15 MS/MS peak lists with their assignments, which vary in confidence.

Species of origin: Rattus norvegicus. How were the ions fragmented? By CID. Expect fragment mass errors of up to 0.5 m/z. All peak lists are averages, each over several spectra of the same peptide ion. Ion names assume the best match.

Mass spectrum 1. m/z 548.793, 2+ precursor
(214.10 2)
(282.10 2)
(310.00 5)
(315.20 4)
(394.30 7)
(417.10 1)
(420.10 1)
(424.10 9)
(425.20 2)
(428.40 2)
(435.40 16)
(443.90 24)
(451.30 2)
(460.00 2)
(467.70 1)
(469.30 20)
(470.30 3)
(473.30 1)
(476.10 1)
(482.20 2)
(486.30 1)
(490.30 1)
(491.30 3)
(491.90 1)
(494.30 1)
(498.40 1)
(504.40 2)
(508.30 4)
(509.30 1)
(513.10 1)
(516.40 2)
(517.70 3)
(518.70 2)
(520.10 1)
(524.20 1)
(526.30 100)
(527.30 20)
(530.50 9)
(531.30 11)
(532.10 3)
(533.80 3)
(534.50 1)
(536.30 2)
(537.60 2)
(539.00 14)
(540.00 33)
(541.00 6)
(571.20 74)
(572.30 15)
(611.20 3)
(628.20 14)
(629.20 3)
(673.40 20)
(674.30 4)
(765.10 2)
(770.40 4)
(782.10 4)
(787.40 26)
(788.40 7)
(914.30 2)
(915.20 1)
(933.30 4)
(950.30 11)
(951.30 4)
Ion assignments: b3 (310.00) | y3 (315.20) | y8++ (394.30) | b4 (424.10) | b4 iso1 (425.20) | y9++ (443.90) | y5 (469.30) | y5 iso1 (470.30) | y6-H2O (508.30) | y6 (526.30) | y6 iso1 (527.30) | precursor-H2O++ (540.00) | b5 (571.20) | b5 iso1 (572.30) | b6-NH3 (611.20) | b6 (628.20) | b6 iso1 (629.20) | y7 (673.40) | y7 iso1 (674.30) | y8-NH3 (770.40) | y8 (787.40) | y8 iso1 (788.40) | b10-NH3 (933.30) | b10 (950.30) | b10 iso1 (951.30)
Peptide call: Q(pyro)VVNFGPGPAK
Estimated probability: 99%

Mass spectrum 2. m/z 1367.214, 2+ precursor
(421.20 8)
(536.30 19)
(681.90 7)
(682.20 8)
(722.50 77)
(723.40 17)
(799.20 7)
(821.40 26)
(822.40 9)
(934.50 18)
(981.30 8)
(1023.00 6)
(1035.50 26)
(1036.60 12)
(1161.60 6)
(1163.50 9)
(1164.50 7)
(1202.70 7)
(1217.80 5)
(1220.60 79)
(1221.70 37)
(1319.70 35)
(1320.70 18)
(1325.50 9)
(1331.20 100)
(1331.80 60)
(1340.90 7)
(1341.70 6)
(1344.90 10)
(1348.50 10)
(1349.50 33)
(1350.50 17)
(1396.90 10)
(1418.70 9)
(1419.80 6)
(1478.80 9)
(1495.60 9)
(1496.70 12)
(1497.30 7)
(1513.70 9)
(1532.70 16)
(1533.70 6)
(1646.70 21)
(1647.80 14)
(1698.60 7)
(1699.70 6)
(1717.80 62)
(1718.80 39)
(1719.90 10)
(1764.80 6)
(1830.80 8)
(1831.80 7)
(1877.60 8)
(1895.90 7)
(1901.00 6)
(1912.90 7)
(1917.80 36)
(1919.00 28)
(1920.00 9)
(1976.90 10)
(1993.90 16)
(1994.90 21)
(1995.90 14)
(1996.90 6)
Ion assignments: y3 (421.20) | y4 (536.30) | y5 (722.50) | y5 iso1 (723.40) | b8-NH3 (799.20) | y6 (821.40) | y6 iso1 (822.40) | y7 (934.50) | y8 (1035.50) | y8 iso1 (1036.60) | y9 (1163.50) | y9 iso1 (1164.50) | y10-H2O (1202.70) | y10 (1220.60) | y10 iso1 (1221.70) | y11 (1319.70) | y11 iso1 (1320.70) | y12 (1418.70) | y12 iso1 (1419.80) | b15-H2O (1495.60) | b15-NH3 (1496.70) | b15 (1513.70) | y13 (1532.70) | y13 iso1 (1533.70) | y14 (1646.70) | y14 iso1 (1647.80) | b17 (1698.60) | b17 iso1 (1699.70) | y15 (1717.80) | y15 iso1 (1718.80) | y16 (1830.80) | y16 iso1 (1831.80) | b19-NH3 (1895.90) | y17-NH3 (1901.00) | b19 (1912.90) | y17 (1917.80) | y17 iso1 (1919.00) | b20-H2O (1993.90) | b20-NH3 (1994.90) | b20-NH3 iso1 (1995.90)
Peptide call: QDATSTIVSIANNVVGQTLVWDFVR
Estimated probability: 99%

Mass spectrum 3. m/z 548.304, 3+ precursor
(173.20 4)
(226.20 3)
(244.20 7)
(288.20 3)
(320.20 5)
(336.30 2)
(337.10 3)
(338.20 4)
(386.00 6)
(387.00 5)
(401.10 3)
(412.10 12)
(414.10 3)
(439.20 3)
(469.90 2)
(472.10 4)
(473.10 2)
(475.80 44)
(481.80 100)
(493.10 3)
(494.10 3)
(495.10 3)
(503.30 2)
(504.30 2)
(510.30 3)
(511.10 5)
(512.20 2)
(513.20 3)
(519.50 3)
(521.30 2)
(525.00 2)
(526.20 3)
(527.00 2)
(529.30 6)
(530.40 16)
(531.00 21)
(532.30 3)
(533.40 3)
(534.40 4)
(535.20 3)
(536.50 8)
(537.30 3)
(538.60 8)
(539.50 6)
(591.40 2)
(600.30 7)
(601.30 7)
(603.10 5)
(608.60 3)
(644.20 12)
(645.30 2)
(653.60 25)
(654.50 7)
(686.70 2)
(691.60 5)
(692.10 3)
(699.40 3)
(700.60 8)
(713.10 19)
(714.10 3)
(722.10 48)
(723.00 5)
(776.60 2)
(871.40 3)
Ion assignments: b4 (439.20) | y13+++ (481.80) | y5 (531.00) | y6 (644.20) | y6 iso1 (645.30) | y12++ (653.60) | b13++ (700.60) | y13-H2O++ or y13-NH3++ (713.10) | y13++ (722.10) | b8 (871.40)
Peptide call: SIHTLFGDKLCAIPK
Estimated probability: 99%

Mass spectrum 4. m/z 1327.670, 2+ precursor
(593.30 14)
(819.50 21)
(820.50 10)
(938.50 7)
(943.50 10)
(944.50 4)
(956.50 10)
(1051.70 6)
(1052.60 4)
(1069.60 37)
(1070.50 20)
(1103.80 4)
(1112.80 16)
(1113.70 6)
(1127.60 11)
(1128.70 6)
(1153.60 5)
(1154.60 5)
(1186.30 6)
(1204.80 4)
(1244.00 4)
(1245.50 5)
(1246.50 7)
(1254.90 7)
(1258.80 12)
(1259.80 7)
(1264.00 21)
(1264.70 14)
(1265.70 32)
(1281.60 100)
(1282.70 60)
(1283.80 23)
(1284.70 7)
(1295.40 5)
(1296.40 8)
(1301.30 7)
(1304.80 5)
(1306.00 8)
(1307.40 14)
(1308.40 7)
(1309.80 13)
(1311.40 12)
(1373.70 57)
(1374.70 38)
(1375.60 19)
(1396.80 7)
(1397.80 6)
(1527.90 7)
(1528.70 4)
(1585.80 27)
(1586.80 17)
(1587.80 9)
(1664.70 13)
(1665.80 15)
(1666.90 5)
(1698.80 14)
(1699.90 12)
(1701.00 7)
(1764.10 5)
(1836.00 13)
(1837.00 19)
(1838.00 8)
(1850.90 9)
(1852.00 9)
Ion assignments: y5 (593.30) | y7 (819.50) | y7 iso1 (820.50) | y8-H2O (938.50) | y8 (956.50) | y9-H2O (1051.70) | y9 (1069.60) | y9 iso1 (1070.50) | y19++ (1112.80) | b10 (1127.60) | b10 iso1 (1128.70) | y20++ (1186.30) | b11 (1258.80) | b11 iso1 (1259.80) | y11-NH3 (1264.70) | y11 (1281.60) | y11 iso1 (1282.70) | b12 (1373.70) | b12 iso1 (1374.70) | y12 (1396.80) | y12 iso1 (1397.80) | y13 (1527.90) | b14 (1585.80) | b14 iso1 (1586.80) | y14 (1664.70) | y14 iso1 (1665.80) | b15 (1698.80) | b15 iso1 (1699.90) | b16 (1836.00) | b16 iso1 (1837.00) | y16 (1850.90) | y16 iso1 (1852.00)
Peptide call: VALFPYLSVHMDPDIHPEPTTFK
Estimated probability: 99%

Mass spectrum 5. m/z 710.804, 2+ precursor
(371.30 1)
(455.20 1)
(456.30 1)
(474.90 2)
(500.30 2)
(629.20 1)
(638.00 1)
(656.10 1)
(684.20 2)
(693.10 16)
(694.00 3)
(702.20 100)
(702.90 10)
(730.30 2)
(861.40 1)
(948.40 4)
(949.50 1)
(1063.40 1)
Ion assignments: b4-H2O (455.20) | precursor-H2O++ (702.20) | y6 (730.30) | y8 (948.40) | y8 iso1 (949.50)
Peptide call: QTQDSMTEESHK
Estimated probability: 99%

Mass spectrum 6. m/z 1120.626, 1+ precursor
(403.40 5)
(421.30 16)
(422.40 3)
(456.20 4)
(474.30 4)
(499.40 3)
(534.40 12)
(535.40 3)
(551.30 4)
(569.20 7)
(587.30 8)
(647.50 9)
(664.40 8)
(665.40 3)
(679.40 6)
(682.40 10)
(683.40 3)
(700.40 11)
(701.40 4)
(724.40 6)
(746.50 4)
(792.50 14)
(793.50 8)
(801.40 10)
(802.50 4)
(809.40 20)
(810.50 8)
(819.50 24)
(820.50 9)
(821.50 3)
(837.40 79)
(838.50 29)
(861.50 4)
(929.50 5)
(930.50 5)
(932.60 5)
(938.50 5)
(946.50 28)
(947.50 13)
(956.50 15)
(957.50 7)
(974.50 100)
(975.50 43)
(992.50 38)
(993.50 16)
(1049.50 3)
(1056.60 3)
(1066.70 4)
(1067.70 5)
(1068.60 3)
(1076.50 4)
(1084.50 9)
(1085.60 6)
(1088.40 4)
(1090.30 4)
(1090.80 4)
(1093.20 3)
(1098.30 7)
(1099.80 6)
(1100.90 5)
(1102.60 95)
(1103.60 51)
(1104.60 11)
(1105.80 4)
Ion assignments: y3 (421.30) | y3 iso1 (422.40) | y4 (534.40) | y4 iso1 (535.40) | b5 (587.30) | y5 (647.50) | b6-H2O (682.40) | b6-H2O iso1 (683.40) | b6 (700.40) | b6 iso1 (701.40) | a7 (809.40) | b7-H2O (819.50) | b7-H2O iso1 (820.50) | b7 (837.40) | b7 iso1 (838.50) | a8 (946.50) | b8-H2O (956.50) | b8-H2O iso1 (957.50) | b8 (974.50) | b8 iso1 (975.50) | precursor-H2O (1102.60)
Peptide call: STWVILHHK
Estimated probability: 99%

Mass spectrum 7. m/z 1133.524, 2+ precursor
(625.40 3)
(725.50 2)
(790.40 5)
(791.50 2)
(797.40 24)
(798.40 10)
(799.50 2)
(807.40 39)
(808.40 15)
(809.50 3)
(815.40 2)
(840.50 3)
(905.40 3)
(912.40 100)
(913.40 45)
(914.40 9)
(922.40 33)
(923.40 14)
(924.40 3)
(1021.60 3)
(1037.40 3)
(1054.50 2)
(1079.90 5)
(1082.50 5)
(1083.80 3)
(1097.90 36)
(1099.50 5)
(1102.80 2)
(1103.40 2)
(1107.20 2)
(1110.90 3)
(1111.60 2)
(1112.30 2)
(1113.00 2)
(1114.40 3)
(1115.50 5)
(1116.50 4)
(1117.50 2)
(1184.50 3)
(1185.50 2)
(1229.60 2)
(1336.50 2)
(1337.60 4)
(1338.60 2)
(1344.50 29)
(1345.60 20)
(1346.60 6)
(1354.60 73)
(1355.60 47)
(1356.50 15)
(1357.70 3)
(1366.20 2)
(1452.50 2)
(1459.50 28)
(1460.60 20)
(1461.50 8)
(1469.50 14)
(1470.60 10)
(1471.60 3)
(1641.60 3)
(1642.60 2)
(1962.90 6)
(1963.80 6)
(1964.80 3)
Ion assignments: b5 (625.40) | y6-NH3 (790.40) | y6-NH3 iso1 (791.50) | b7 (797.40) | b7 iso1 (798.40) | y6 (807.40) | y6 iso1 (808.40) | y7-NH3 (905.40) | b8 (912.40) | b8 iso1 (913.40) | y7 (922.40) | y7 iso1 (923.40) | y17++ (1021.60) | y8 (1037.40) | b10 (1082.50) | y9 (1184.50) | y9 iso1 (1185.50) | b11 (1229.60) | y11-H2O (1336.50) | y11-NH3 (1337.60) | y11-NH3 iso1 (1338.60) | b12 (1344.50) | b12 iso1 (1345.60) | y11 (1354.60) | y11 iso1 (1355.60) | b13 (1459.50) | b13 iso1 (1460.60) | y12 (1469.50) | y12 iso1 (1470.60) | y14 (1641.60) | y14 iso1 (1642.60) | b17 (1962.90) | b17 iso1 (1963.80)
Peptide call: Q(pyro)LPFRGDDGIFDDNFIEER
Estimated probability: 99%

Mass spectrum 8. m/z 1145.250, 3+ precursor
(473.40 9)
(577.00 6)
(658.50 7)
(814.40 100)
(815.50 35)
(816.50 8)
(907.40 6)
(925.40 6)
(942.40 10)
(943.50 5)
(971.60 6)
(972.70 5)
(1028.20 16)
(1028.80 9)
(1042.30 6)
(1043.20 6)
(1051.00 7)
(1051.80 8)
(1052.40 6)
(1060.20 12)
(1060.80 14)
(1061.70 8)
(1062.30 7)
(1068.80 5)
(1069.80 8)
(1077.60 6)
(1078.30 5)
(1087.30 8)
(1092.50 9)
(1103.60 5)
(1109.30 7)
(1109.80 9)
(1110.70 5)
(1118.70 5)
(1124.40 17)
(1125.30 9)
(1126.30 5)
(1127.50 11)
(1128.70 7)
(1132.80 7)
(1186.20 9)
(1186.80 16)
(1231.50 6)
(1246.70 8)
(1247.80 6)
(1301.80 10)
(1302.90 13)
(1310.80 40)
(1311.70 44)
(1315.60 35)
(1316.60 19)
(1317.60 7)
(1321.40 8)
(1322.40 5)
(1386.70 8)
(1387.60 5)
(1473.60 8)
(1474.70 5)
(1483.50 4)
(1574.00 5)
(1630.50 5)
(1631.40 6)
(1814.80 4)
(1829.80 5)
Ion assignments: y8++ (473.40) | b8 (814.40) | b8 iso1 (815.50) | b17++ (907.40) | b19++ (1028.80) | y18-H2O++ (1051.00) | y18++ (1060.20) | y9 (1092.50) | y19++ (1124.40) | b24++ or y23-H2O++ (1301.80) | y23++ (1310.80) | b13 (1315.60) | b13 iso1 (1316.60)
Peptide call: SSNLLAVETASLEEQLQGWGEVM(ox)LMADKVLR
Estimated probability: 40%
Competing matches: SSNLLAVETASLEEQLQGWGEVMLM(ox)ADKVLR (confidence 20%); none of these (confidence 40%)
The fragments leave the site open.

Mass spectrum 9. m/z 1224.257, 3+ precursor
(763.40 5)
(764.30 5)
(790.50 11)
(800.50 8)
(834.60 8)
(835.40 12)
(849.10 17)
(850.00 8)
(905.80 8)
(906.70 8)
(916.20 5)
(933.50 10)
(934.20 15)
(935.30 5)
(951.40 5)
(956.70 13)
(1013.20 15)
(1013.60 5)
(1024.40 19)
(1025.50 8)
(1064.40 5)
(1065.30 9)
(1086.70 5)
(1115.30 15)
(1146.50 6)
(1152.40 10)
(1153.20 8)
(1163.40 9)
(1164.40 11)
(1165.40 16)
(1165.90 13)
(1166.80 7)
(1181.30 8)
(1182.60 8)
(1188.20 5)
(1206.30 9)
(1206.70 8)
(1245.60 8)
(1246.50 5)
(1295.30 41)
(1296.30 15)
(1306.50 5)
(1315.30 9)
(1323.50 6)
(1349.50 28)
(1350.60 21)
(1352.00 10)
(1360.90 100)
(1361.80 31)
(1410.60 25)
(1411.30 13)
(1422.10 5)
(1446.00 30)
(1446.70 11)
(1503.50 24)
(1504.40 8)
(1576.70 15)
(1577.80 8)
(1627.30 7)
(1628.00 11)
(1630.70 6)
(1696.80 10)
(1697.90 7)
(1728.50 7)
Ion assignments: y7 (790.50) | y14++ (800.50) | y15++ (849.10) | y16++ (905.80) | b9-NH3 (934.20) | b9-NH3 iso1 (935.30) | b9 (951.40) | y17++ (956.70) | y18++ (1013.20) | y9 (1024.40) | y9 iso1 (1025.50) | b10-H2O (1064.40) | b10-NH3 (1065.30) | y19++ (1086.70) | y20++ (1115.30) | b21-H2O++ or y31+++ (1152.40) | b11-H2O (1163.40) | b11-NH3 (1164.40) | y21++ (1165.40) | b11 (1181.30) | y22++ (1245.60) | y23++ (1295.30) | b12-H2O (1323.50) | y12 (1349.50) | y12 iso1 (1350.60) | y24++ (1360.90) | y25++ (1410.60) | y26++ (1446.00) | y27++ (1503.50) | y28++ (1576.70) | y29++ (1627.30) | y15 (1696.80) | y15 iso1 (1697.90) | y31++ (1728.50)
Peptide call: QSSDTFDAVMVC(cam)TGFLTNPHLPLDSFPGIQTFK
Estimated probability: 99%

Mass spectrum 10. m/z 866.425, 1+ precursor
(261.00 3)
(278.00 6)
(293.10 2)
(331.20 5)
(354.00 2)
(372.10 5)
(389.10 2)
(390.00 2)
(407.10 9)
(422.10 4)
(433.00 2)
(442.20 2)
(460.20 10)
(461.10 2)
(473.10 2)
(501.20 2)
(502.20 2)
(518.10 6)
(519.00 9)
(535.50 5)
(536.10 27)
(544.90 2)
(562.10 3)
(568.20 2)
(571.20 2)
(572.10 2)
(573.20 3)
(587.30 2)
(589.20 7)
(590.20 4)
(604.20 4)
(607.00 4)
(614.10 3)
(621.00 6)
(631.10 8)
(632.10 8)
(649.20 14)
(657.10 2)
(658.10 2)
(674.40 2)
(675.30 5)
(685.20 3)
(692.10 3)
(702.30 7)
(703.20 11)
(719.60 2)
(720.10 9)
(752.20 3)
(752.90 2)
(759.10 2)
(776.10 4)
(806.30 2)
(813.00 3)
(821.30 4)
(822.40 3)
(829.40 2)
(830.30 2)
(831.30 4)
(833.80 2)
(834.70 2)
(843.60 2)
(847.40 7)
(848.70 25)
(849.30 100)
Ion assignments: b3 (407.10) | y4 (460.20) | y4 iso1 (461.10) | b4-H2O (518.10) | b4 (536.10) | b5-H2O (631.10) | b5 (649.20) | b6-NH3 (703.20) | b6 (720.10) | precursor-NH3 (849.30)
Peptide call: NYEEIAK
Estimated probability: 99%

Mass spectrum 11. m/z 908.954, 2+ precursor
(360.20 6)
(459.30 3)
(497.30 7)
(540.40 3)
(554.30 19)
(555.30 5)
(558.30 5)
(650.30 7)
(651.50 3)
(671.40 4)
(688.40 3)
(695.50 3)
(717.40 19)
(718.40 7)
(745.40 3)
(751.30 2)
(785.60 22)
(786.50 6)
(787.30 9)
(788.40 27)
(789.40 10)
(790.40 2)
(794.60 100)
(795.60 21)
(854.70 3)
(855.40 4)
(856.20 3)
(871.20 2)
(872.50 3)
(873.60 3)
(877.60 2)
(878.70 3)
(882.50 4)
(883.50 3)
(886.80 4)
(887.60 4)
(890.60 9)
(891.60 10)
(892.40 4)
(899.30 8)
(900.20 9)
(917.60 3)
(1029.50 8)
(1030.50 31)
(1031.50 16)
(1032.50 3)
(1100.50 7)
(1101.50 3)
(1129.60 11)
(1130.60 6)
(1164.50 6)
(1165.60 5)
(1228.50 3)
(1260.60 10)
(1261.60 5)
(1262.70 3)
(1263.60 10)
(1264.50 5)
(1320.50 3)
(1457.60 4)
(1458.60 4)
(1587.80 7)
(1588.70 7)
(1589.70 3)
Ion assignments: y3 (360.20) | y8++ (459.30) | y4 (497.30) | b5-NH3 (540.40) | y5 (554.30) | y5 iso1 (555.30) | b6-NH3 (671.40) | b6 (688.40) | y12++ (695.50) | y6 (717.40) | y6 iso1 (718.40) | y14-H2O++ (785.60) | b7 (787.30) | y7 (788.40) | y7 iso1 (789.40) | y14++ (794.60) | a8 (872.50) | b8-H2O (882.50) | precursor-H2O++ (900.20) | b9 (1029.50) | y9 (1030.50) | y9 iso1 (1031.50) | b10 (1100.50) | b10 iso1 (1101.50) | y10 (1129.60) | y10 iso1 (1130.60) | y11 (1260.60) | y11 iso1 (1261.60) | b11 (1263.60) | b11 iso1 (1264.50) | b12 (1320.50) | b13 (1457.60) | b13 iso1 (1458.60) | y14 (1587.80) | y14 iso1 (1588.70)
Peptide call: TKPTEMVIEAYGHGQR
Estimated probability: 99%

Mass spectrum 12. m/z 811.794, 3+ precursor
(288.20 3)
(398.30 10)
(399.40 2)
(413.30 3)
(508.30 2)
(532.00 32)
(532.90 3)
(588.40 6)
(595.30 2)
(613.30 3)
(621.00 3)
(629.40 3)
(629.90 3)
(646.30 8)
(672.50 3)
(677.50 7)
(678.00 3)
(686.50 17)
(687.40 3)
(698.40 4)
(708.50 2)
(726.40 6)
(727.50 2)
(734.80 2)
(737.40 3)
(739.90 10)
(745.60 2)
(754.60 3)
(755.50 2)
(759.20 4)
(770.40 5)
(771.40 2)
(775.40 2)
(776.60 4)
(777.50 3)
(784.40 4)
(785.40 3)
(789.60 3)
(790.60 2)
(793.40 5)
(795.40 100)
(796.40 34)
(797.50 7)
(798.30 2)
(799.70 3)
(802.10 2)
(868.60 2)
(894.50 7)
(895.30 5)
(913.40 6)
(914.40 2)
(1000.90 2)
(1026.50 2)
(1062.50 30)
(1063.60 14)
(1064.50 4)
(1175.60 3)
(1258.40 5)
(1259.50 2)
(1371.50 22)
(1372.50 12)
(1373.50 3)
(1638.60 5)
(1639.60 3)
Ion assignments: b4 or b8++ (398.30) | b11++ (532.00) | b12++ (588.40) | y6-NH3 (613.30) | y12++ (629.90) | y13++ (686.50) | b7 (698.40) | b8 (795.40) | b8 iso1 (796.40) | y17++ (868.60) | b9 (894.50) | b11 (1062.50) | b11 iso1 (1063.60) | b12 (1175.60) | y13 (1371.50) | y13 iso1 (1372.50)
Peptide call: VQAVTQAPVPALRARSSASLPSAR
Estimated probability: 90%

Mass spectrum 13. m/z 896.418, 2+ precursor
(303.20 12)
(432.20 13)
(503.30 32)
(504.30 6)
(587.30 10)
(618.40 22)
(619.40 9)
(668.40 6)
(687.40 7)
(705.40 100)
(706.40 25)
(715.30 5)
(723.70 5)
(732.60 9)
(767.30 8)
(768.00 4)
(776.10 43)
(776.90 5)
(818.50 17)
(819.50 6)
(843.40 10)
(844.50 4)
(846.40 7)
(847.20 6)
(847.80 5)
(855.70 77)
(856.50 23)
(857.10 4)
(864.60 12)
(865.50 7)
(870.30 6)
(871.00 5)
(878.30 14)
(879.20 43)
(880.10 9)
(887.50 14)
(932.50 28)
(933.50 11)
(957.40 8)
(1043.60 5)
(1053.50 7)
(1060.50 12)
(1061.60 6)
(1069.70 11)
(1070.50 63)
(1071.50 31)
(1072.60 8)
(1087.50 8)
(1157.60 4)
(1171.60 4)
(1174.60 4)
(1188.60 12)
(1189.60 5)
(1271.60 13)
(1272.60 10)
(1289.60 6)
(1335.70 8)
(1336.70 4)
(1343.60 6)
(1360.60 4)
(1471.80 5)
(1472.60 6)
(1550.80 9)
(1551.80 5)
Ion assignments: y2 (303.20) | y3 (432.20) | y4 (503.30) | y4 iso1 (504.30) | b5-NH3 (587.30) | y5 (618.40) | y5 iso1 (619.40) | y11++ (668.40) | y6-H2O (687.40) | y6 (705.40) | y6 iso1 (706.40) | b6-NH3 (715.30) | y12++ (732.60) | y13++ (776.10) | y7 (818.50) | y7 iso1 (819.50) | b7-NH3 (843.40) | b7-NH3 iso1 (844.50) | precursor-H2O++ (887.50) | y8 (932.50) | y8 iso1 (933.50) | b8-NH3 (957.40) | y9-NH3 (1043.60) | y9 (1060.50) | y9 iso1 (1061.60) | b9-NH3 (1070.50) | b9-NH3 iso1 (1071.50) | b9 (1087.50) | b10-NH3 (1157.60) | y10-NH3 (1171.60) | b10 (1174.60) | y10 (1188.60) | y10 iso1 (1189.60) | b11-H2O (1271.60) | b11 (1289.60) | y11 (1335.70) | y11 iso1 (1336.70) | b12-NH3 (1343.60) | b12 (1360.60) | b13-H2O (1471.80) | b13-NH3 (1472.60) | y13 (1550.80) | y13 iso1 (1551.80)
Peptide call: QISQM(ox)QQNISDAEQR
Estimated probability: 99%

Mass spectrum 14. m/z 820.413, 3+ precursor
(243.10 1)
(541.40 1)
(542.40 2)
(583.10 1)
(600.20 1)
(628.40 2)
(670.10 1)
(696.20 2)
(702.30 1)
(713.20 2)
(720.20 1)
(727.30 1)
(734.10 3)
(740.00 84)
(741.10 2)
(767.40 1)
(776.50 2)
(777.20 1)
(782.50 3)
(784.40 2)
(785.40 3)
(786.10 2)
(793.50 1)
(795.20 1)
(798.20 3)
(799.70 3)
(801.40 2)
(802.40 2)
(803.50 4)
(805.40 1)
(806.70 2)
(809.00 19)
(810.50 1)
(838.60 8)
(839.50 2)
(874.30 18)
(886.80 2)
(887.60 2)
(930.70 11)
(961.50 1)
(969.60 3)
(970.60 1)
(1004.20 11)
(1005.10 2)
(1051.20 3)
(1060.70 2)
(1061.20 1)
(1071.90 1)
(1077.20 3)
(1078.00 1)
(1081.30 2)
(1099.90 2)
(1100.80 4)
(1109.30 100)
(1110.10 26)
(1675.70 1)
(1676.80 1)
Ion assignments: y6 (628.40) | y21+++ (740.00) | y22+++ (782.50) | b7 (784.40) | y8 (798.20) | y16++ (838.60) | y17++ (874.30) | y18++ (930.70) | y19++ (1004.20) | y20++ (1060.70) | y21++ (1109.30)
Peptide call: NQPLM(ox)IAPVSTDNTYAVSHLGSK
Estimated probability: 99%

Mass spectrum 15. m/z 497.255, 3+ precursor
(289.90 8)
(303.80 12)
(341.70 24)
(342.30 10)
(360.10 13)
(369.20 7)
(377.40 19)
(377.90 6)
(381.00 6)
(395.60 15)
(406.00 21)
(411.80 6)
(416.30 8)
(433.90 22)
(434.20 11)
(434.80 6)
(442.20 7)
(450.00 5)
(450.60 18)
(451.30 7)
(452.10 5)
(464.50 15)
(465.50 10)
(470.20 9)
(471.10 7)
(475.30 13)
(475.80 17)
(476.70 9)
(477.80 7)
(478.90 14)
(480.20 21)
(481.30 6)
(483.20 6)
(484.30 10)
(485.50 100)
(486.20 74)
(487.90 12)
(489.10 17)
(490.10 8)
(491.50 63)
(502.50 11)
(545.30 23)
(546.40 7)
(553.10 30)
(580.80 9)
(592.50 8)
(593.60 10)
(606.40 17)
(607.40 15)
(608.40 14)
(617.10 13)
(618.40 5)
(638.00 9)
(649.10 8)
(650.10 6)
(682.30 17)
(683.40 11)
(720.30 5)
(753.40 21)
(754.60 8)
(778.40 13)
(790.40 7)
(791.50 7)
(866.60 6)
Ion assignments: y6++ (377.40) | y3 (416.30) | y7++ (433.90) | b4-NH3 (470.20) | precursor-H2O+++ (491.50) | y8++ (502.50) | y4 (545.30) | y4 iso1 (546.40) | y9++ (553.10) | y10++ (617.10) | y5 (682.30) | b6-NH3 (720.30) | y6 (753.40) | y6 iso1 (754.60) | b7-H2O (790.40) | y7 (866.60)
Peptide call: QEQTHIAHEQIR
Estimated probability: 99%